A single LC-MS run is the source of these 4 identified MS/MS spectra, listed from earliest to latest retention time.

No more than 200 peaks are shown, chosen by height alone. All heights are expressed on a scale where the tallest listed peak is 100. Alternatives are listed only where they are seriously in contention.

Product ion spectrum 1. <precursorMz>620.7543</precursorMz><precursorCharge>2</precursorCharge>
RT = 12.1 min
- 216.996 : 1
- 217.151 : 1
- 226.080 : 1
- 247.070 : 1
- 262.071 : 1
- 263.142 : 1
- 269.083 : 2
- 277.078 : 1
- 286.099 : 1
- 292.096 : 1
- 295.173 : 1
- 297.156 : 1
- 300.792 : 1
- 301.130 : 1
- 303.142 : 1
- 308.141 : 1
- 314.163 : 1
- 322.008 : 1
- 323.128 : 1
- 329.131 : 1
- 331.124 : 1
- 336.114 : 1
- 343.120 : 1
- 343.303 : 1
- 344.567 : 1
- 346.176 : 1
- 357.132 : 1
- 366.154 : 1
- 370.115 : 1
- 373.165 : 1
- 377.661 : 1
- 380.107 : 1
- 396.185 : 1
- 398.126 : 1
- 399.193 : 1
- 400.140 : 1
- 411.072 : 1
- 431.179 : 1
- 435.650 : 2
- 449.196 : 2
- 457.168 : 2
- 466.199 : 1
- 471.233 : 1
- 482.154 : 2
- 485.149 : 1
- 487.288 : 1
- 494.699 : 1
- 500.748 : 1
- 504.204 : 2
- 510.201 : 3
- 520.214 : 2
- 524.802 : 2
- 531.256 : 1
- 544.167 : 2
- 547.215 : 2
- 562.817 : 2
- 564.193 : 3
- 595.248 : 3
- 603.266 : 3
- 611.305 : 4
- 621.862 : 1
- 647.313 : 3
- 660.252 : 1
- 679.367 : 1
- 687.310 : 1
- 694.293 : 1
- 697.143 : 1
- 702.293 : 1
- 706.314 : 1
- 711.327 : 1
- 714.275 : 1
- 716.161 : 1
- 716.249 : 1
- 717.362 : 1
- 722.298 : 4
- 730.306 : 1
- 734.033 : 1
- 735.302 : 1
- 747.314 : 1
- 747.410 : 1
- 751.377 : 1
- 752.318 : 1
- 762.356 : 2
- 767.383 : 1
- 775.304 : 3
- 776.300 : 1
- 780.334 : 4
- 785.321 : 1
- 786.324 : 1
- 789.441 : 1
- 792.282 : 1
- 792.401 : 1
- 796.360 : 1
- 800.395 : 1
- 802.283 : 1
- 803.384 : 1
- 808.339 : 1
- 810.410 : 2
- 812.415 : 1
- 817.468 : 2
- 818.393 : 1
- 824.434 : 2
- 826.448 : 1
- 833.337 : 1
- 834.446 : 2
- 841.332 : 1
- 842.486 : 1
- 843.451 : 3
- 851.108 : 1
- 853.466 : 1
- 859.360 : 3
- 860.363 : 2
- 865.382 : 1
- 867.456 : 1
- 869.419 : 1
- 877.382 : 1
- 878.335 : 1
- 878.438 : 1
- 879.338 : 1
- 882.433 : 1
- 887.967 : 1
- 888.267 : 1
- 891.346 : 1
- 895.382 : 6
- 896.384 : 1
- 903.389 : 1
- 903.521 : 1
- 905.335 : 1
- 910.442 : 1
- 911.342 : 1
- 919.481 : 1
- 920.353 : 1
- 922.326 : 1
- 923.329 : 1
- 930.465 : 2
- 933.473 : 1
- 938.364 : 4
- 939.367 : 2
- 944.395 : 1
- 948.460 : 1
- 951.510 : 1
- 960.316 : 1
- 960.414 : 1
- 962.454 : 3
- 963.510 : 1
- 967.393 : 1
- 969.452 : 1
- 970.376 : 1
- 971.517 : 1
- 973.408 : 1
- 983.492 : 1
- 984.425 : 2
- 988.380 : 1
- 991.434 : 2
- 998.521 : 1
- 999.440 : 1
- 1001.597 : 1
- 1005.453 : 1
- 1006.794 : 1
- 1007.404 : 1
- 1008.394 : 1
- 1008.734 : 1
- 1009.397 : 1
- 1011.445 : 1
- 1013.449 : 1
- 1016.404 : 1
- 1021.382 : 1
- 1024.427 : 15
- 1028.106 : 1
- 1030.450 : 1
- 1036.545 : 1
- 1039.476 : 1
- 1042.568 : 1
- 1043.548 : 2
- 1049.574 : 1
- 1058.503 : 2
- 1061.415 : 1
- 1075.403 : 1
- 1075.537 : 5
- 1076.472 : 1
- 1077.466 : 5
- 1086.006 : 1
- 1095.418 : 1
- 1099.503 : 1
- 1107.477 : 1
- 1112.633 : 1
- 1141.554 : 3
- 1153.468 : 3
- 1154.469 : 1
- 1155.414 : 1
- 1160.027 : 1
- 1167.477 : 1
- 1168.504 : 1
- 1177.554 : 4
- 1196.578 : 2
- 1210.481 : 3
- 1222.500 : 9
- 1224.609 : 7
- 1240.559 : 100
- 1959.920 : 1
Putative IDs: {"SEEDGKEYHF": "90%"}
Assigned peaks: 303.142 [y2], 466.199 [y3], 595.248 [y4], 895.382 [y7], 1024.427 [y8], 1153.468 [y9], 775.304 [b7], 938.364 [b8], 706.314 [y5-NH3], 762.356 [y6-H2O], 877.382 [y7-H2O], 1007.404 [y8-NH3], 504.204 [y8-NH3++], 920.353 [b8-H2O], 747.314 [a7], 776.300 [b7 13C], 896.384 [y7 13C], 939.367 [b8 13C], 1154.469 [y9 13C]

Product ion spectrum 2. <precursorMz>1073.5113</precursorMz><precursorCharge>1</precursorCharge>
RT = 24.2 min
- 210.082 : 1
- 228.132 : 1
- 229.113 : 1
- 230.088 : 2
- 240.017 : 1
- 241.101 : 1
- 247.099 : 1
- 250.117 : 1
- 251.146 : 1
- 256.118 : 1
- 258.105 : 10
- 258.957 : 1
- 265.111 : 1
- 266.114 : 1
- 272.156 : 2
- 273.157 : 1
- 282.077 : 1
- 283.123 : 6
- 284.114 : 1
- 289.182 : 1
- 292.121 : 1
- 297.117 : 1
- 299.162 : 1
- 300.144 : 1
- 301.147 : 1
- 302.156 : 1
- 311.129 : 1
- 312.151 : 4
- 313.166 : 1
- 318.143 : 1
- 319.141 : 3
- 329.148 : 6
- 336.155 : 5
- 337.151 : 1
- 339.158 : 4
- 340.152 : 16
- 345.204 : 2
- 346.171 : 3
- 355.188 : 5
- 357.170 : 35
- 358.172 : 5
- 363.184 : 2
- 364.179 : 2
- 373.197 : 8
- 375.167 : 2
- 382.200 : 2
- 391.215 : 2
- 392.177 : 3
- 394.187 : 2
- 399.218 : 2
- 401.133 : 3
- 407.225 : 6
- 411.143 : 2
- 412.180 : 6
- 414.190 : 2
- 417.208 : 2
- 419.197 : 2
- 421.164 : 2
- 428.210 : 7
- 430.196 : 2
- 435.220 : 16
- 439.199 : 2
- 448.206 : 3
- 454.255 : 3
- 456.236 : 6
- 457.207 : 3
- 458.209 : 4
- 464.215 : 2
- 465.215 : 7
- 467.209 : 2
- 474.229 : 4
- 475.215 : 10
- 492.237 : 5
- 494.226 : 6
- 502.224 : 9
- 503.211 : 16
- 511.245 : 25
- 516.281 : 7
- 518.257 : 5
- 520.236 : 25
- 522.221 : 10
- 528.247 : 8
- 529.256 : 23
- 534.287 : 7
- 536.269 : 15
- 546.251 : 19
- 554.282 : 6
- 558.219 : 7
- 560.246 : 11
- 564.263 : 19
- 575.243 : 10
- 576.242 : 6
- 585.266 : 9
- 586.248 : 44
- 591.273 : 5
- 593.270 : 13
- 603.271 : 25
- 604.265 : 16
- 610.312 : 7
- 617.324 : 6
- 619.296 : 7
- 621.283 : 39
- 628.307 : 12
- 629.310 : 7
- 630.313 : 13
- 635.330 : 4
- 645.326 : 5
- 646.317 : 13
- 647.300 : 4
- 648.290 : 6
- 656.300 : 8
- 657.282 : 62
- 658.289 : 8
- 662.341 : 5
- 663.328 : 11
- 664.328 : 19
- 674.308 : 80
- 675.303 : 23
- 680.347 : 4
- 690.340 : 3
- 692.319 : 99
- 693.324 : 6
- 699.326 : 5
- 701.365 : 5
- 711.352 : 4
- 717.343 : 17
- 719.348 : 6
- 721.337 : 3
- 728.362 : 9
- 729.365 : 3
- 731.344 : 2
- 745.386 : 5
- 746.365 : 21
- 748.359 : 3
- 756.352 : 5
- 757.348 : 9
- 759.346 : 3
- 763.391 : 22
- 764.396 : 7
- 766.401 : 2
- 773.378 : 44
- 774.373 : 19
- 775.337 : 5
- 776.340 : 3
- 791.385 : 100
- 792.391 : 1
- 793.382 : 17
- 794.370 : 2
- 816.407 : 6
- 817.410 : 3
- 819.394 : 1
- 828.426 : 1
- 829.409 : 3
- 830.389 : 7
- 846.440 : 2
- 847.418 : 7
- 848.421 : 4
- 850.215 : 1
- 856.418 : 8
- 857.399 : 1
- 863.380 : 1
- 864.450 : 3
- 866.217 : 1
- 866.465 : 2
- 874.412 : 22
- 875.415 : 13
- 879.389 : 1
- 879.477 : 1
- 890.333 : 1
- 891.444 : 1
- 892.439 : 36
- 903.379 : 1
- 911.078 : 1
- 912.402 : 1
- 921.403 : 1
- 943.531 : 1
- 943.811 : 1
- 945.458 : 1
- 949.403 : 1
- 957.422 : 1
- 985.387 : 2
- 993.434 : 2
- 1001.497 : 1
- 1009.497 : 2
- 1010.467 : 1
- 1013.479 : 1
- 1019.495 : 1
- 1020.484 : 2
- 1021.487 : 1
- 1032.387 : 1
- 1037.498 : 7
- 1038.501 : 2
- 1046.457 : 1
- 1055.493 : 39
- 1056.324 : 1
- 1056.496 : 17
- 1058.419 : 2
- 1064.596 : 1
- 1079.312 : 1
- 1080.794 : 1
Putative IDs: {"QEVYTAVTY": "99%"}
Assigned peaks: 283.123 [y2], 382.200 [y3], 554.282 [y5], 717.343 [y6], 816.407 [y7], 945.458 [y8], 258.105 [b2], 357.170 [b3], 520.236 [b4], 621.283 [b5], 692.319 [b6], 791.385 [b7], 892.439 [b8], 265.111 [y2-H2O], 364.179 [y3-H2O], 435.220 [y4-H2O], 536.269 [y5-H2O], 699.326 [y6-H2O], 502.224 [b4-H2O], 503.211 [b4-NH3], 603.271 [b5-H2O], 604.265 [b5-NH3], 674.308 [b6-H2O], 675.303 [b6-NH3], 773.378 [b7-H2O], 874.412 [b8-H2O], 492.237 [a4], 664.328 [a6], 763.391 [a7], 864.450 [a8], 1055.493 [precursor-H2O], 229.113 [EV internal], 272.156 [TAV internal], 318.143 [YTA-H2O internal], 336.155 [YTA internal], 392.177 [EVY internal], 358.172 [b3 13C], 693.324 [b6 13C], 764.396 [a7 13C], 774.373 [b7-H2O 13C], 792.391 [b7 13C], 817.410 [y7 13C], 875.415 [b8-H2O 13C], 1056.496 [precursor-H2O 13C]

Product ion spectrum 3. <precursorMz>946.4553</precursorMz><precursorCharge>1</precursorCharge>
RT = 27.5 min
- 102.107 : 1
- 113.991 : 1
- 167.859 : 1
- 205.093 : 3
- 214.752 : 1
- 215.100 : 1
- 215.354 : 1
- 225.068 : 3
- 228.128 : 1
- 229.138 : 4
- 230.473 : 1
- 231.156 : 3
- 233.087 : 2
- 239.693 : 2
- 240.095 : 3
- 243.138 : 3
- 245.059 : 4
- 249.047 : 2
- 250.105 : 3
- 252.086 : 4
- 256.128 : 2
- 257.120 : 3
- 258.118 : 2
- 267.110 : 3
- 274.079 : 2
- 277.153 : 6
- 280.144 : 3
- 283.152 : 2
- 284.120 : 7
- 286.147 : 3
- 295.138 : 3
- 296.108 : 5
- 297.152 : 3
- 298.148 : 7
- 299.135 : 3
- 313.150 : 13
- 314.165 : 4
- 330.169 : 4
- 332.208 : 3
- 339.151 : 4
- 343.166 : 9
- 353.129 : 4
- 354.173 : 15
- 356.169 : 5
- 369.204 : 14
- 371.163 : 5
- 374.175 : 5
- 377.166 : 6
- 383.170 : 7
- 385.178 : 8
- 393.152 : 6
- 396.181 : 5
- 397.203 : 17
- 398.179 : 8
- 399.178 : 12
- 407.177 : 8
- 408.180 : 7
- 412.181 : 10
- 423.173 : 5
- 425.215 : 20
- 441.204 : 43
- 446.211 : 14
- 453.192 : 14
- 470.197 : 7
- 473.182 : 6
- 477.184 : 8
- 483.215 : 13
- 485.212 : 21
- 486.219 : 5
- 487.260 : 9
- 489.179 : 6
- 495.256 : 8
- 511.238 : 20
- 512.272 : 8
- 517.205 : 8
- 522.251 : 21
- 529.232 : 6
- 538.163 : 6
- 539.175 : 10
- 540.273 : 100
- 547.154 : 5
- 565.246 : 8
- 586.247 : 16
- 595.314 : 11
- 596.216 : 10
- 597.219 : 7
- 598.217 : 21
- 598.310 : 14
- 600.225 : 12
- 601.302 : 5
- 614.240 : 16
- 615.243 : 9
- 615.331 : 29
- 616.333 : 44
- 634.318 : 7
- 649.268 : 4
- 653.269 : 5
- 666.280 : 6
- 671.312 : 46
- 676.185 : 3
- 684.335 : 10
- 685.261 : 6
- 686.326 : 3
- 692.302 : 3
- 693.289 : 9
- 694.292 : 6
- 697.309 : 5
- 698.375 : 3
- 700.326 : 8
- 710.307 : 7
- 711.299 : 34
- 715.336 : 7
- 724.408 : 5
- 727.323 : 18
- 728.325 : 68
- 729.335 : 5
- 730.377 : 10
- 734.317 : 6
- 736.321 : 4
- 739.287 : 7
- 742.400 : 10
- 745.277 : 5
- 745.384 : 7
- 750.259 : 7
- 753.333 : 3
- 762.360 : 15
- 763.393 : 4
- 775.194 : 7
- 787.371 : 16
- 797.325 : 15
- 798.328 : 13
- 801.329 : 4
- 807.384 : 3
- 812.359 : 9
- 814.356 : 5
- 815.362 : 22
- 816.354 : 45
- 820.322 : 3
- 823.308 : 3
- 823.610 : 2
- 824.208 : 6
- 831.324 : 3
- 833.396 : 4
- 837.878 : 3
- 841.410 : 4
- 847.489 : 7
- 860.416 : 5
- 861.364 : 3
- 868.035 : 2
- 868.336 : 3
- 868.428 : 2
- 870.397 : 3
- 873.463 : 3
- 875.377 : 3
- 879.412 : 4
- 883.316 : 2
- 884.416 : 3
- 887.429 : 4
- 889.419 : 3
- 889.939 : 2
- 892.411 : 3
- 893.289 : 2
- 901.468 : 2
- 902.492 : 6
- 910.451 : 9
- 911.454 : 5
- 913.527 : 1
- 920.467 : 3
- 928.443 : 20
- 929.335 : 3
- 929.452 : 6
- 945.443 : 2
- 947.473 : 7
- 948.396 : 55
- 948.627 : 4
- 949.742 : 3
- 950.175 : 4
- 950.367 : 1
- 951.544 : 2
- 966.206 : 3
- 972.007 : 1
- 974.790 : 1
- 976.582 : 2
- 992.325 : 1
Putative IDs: {"SPQQVMGSL": "99%"}
Assigned peaks: 634.318 [y6], 313.150 [b3], 441.204 [b4], 540.273 [b5], 671.312 [b6], 728.325 [b7], 815.362 [b8], 841.410 [y8-H2O], 711.299 [b7-NH3], 512.272 [a5], 787.371 [a8], 928.443 [precursor-H2O], 354.173 [PQQ internal], 729.335 [b7 13C], 929.452 [precursor-H2O 13C]

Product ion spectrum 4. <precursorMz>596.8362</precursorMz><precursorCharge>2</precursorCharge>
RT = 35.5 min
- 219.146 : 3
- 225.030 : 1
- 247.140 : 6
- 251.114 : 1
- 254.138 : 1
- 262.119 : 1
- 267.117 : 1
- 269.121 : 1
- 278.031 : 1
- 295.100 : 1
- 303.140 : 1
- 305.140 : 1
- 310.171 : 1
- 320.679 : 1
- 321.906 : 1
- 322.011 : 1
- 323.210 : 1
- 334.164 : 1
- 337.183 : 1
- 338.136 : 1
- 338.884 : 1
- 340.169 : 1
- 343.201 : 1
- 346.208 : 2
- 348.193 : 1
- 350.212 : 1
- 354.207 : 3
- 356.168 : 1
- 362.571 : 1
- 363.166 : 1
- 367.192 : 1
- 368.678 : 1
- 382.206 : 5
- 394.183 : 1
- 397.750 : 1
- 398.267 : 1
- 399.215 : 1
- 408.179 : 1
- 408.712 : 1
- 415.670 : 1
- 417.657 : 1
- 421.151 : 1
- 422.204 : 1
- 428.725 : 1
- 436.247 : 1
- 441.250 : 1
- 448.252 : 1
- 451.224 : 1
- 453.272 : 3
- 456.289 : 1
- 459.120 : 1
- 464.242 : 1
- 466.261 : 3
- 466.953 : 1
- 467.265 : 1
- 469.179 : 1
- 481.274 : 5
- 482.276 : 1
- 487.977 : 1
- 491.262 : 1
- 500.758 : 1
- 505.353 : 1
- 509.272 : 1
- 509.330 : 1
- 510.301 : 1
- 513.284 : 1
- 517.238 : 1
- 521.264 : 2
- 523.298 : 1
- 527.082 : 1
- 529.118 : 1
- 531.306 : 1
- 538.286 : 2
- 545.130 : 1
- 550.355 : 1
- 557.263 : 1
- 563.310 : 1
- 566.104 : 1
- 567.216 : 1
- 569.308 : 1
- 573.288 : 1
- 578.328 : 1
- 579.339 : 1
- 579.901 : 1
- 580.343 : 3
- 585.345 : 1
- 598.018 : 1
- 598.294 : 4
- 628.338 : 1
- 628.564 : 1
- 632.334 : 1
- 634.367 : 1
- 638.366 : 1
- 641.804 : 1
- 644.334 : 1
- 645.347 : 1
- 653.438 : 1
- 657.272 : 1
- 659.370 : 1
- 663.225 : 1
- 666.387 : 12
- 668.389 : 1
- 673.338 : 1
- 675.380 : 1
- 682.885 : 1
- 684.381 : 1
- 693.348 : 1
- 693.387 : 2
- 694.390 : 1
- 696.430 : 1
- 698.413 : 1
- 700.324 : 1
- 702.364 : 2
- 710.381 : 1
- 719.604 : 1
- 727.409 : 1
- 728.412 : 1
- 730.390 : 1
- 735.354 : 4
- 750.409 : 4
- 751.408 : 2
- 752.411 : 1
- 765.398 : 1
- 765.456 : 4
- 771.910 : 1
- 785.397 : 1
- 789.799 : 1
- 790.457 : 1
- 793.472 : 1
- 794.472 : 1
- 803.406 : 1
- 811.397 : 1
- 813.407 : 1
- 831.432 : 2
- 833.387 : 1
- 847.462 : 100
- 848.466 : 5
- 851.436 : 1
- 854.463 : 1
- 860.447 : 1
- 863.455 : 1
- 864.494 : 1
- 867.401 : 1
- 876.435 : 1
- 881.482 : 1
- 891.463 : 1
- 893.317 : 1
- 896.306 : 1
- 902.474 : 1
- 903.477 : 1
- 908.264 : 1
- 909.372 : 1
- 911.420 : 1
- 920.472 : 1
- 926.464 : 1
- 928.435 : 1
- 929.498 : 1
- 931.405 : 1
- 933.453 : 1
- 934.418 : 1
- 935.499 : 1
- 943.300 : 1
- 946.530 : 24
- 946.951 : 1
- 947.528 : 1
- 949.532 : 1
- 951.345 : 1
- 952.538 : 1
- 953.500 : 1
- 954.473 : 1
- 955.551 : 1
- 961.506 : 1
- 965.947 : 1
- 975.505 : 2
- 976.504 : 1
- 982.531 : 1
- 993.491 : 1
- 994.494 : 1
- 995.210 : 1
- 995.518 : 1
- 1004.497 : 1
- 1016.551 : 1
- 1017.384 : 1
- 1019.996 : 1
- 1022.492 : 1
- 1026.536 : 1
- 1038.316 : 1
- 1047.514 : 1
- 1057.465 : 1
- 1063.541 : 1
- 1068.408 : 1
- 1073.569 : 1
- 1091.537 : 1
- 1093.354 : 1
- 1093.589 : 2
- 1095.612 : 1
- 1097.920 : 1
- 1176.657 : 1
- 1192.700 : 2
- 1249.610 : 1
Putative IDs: {"VFVPGNIVGKY": "99%"}
Assigned peaks: 310.171 [y2], 367.192 [y3], 466.261 [y4], 579.339 [y5], 693.387 [y6], 750.409 [y7], 847.462 [y8], 946.530 [y9], 1093.589 [y10], 247.140 [b2], 346.208 [b3], 727.409 [b7], 448.252 [y4-H2O], 929.498 [y9-NH3], 710.381 [b7-NH3], 219.146 [a2], 269.121 [PGN internal], 382.206 [PGNI internal], 398.267 [IVGK internal], 481.274 [PGNIV internal], 538.286 [PGNIVG internal], 467.265 [y4 13C], 482.276 [PGNIV internal 13C], 694.390 [y6 13C], 728.412 [b7 13C], 751.408 [y7 13C], 752.411 [y7 13C2], 848.466 [y8 13C], 947.528 [y9 13C]

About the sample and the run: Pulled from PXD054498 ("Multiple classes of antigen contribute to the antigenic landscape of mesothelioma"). The origin of the sample is Homo sapiens. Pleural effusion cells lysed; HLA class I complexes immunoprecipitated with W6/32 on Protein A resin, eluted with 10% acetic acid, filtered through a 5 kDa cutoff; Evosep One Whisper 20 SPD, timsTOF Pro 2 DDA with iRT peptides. Sample details: material: pleural effusion cells; clinical group: epithelioid malignant pleural mesothelioma; extract: HLA class I peptides (W6/32 immunoprecipitation). Was there a digestion step? No, the peptides were measured without protease treatment. Instrument for these spectra: Bruker Daltonics timsTOF series.